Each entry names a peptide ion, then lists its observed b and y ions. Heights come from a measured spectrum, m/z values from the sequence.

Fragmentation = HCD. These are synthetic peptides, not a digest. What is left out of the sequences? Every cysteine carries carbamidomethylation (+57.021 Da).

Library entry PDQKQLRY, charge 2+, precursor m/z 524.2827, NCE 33
<peaks>
	579.325 ... 1.00 = y4
	950.505 ... 1.00 = y7
	707.420 ... 0.98 = y5
	182.081 ... 0.83 = y1
	835.478 ... 0.78 = y6
	213.087 ... 0.62 = b2
	475.756 ... 0.51 = y7++
	451.266 ... 0.43 = y3
	341.146 ... 0.31 = b3
	338.182 ... 0.30 = y2
	418.243 ... 0.26 = y6++
	433.746 ... 0.18 = b7++
	469.241 ... 0.09 = b4
	597.299 ... 0.09 = b5
</peaks>

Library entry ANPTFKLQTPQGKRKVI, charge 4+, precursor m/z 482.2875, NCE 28
<peaks>
	581.021 ... 1.00 = y15+++
	186.087 ... 0.19 = b2
	548.670 ... 0.12 = y14+++
	634.396 ... 0.08 = y11++
	463.301 ... 0.07 = y8++
	771.978 ... 0.07 = y13++
	514.987 ... 0.06 = y13+++
	698.443 ... 0.04 = y12++
	822.501 ... 0.04 = y14++
	513.825 ... 0.03 = y9++
	577.854 ... 0.03 = y10++
	465.965 ... 0.02 = y12+++
	531.256 ... 0.02 = b5
	619.035 ... 0.02 = y16+++
	925.594 ... 0.02 = y8
	700.483 ... 0.01 = y6
</peaks>

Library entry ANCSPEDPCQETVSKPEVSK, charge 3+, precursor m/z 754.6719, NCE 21
<peaks>
	915.433 ... 1.00 = y16++
	958.949 ... 0.41 = y17++
	744.872 ... 0.21 = y13++
	346.118 ... 0.20 = b3
	1038.964 ... 0.18 = y18++
	433.150 ... 0.14 = b4
	186.087 ... 0.11 = b2
	802.385 ... 0.07 = y14++
	866.907 ... 0.04 = y15++
	774.272 ... 0.03 = b7
	559.309 ... 0.02 = y5
	774.436 ... 0.02 = y7
	659.245 ... 0.01 = b6
</peaks>

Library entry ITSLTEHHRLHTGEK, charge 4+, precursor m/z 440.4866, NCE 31
<peaks>
	672.842 ... 1.00 = y11++
	729.384 ... 0.51 = y12++
	515.602 ... 0.39 = y13+++
	557.797 ... 0.34 = y9++
	549.285 ... 0.33 = y14+++
	772.900 ... 0.27 = y13++
	622.318 ... 0.23 = y10++
	489.267 ... 0.21 = y8++
	486.592 ... 0.19 = y12+++
	147.113 ... 0.15 = y1
	215.139 ... 0.14 = b2
	434.225 ... 0.14 = y4
	448.897 ... 0.13 = y11+++
	333.177 ... 0.07 = y3
	977.528 ... 0.06 = y8
	420.738 ... 0.05 = y7++
	538.278 ... 0.05 = b14+++
	571.283 ... 0.05 = y5
	302.171 ... 0.04 = b3
	372.200 ... 0.04 = y9+++
	684.367 ... 0.04 = y6
	840.469 ... 0.04 = y7
	460.235 ... 0.03 = b8++
	594.828 ... 0.03 = b10++
	276.155 ... 0.02 = y2
	495.264 ... 0.02 = b13+++
	396.888 ... 0.01 = b10+++
</peaks>

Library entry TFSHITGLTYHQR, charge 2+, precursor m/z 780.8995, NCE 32
<peaks>
	975.501 ... 1.00 = y8
	1088.585 ... 0.45 = y9
	874.453 ... 0.34 = y7
	473.214 ... 0.31 = b4
	613.325 ... 0.18 = y10++
	586.298 ... 0.16 = b5
	656.841 ... 0.16 = y11++
	704.347 ... 0.12 = y5
	1312.676 ... 0.08 = y11
	603.300 ... 0.07 = y4
	175.119 ... 0.06 = y1
	303.178 ... 0.06 = y2
	440.236 ... 0.06 = y3
	817.432 ... 0.06 = y6
	1225.644 ... 0.06 = y10
	687.346 ... 0.05 = b6
	857.452 ... 0.05 = b8
	249.123 ... 0.04 = b2
	730.376 ... 0.03 = y12++
	744.367 ... 0.03 = b7
	336.155 ... 0.02 = b3
	544.796 ... 0.02 = y9++
</peaks>

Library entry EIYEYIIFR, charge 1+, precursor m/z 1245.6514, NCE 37
<peaks>
	535.240 ... 1.00 = b4
	406.197 ... 0.82 = b3
	243.134 ... 0.67 = b2
	175.119 ... 0.61 = y1
	711.419 ... 0.45 = y5
	698.303 ... 0.43 = b5
	322.187 ... 0.23 = y2
	435.271 ... 0.16 = y3
	1116.609 ... 0.11 = y8
	548.355 ... 0.10 = y4
	811.387 ... 0.09 = b6
	840.461 ... 0.07 = y6
	1003.525 ... 0.06 = y7
</peaks>

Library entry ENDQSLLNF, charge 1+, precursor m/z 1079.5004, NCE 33
<peaks>
	244.093 ... 1.00 = b2
	574.210 ... 0.88 = b5
	359.120 ... 0.67 = b3
	687.294 ... 0.65 = b6
	280.129 ... 0.63 = y2
	487.178 ... 0.43 = b4
	800.378 ... 0.22 = b7
	393.213 ... 0.18 = y3
</peaks>

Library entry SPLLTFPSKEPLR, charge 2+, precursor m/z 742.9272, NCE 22
<peaks>
	826.478 ... 1.00 = y7
	1074.594 ... 0.48 = y9
	298.176 ... 0.39 = b3
	973.547 ... 0.39 = y8
	411.260 ... 0.34 = b4
	385.256 ... 0.33 = y3
	512.308 ... 0.27 = b5
	594.343 ... 0.26 = y10++
	659.376 ... 0.22 = b6
	650.885 ... 0.21 = y11++
	1100.599 ... 0.14 = b10
	175.119 ... 0.11 = y1
	699.411 ... 0.11 = y12++
	1187.678 ... 0.10 = y10
	185.092 ... 0.08 = b2
	514.298 ... 0.08 = y4
	537.801 ... 0.08 = y9++
	729.425 ... 0.06 = y6
	487.277 ... 0.04 = y8++
	1310.735 ... 0.04 = b12
	971.556 ... 0.03 = b9
	1300.762 ... 0.03 = y11
	413.743 ... 0.02 = y7++
</peaks>

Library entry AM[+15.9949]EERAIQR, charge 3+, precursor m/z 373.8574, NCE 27
<peaks>
	451.246 ... 1.00 = y7++
	524.764 ... 0.49 = y8++
	386.725 ... 0.31 = y6++
	175.119 ... 0.13 = y1
	322.204 ... 0.11 = y5++
	303.178 ... 0.08 = y2
	487.299 ... 0.06 = y4
	219.080 ... 0.04 = b2
	416.262 ... 0.03 = y3
</peaks>

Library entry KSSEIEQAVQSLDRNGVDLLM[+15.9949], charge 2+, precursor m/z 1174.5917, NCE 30
<peaks>
	1092.069 ... 1.00 = b20++
	978.985 ... 0.89 = b18++
	1035.527 ... 0.50 = b19++
	972.500 ... 0.33 = b9
	933.482 ... 0.28 = y8
	166.053 ... 0.22 = y1
	545.293 ... 0.22 = b5
	674.336 ... 0.22 = b6
	873.431 ... 0.22 = b8
	921.471 ... 0.22 = b17++
	279.137 ... 0.17 = y2
	802.394 ... 0.17 = b7
	1100.558 ... 0.17 = b10
	1248.625 ... 0.17 = y11
	432.209 ... 0.11 = b4
	1048.509 ... 0.11 = y9
	1376.684 ... 0.11 = y12
	392.221 ... 0.06 = y3
	1415.701 ... 0.06 = b13
	1475.752 ... 0.06 = y13
</peaks>

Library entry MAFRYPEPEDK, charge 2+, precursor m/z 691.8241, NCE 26
<peaks>
	895.413 ... 1.00 = b7
	488.235 ... 0.81 = y4
	262.140 ... 0.55 = y2
	1121.508 ... 0.40 = b9
	1236.535 ... 0.26 = b10
	147.113 ... 0.20 = y1
	669.318 ... 0.13 = b5
	590.785 ... 0.12 = y9++
	714.330 ... 0.12 = y6
	506.254 ... 0.08 = b4
	203.085 ... 0.06 = b2
	626.304 ... 0.06 = y10++
	1180.563 ... 0.06 = y9
	877.394 ... 0.05 = y7
	391.182 ... 0.02 = y3
	496.737 ... 0.02 = b8++
	618.771 ... 0.02 = b10++
	766.370 ... 0.02 = b6
	992.466 ... 0.02 = b8
	1033.495 ... 0.02 = y8
</peaks>

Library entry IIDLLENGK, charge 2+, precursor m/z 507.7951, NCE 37
<peaks>
	788.415 ... 1.00 = y7
	318.177 ... 0.74 = y3
	342.202 ... 0.61 = b3
	447.220 ... 0.47 = y4
	560.304 ... 0.44 = y5
	227.175 ... 0.32 = b2
	673.388 ... 0.30 = y6
	901.499 ... 0.23 = y8
	204.134 ... 0.21 = y2
	147.113 ... 0.06 = y1
	455.286 ... 0.04 = b4
</peaks>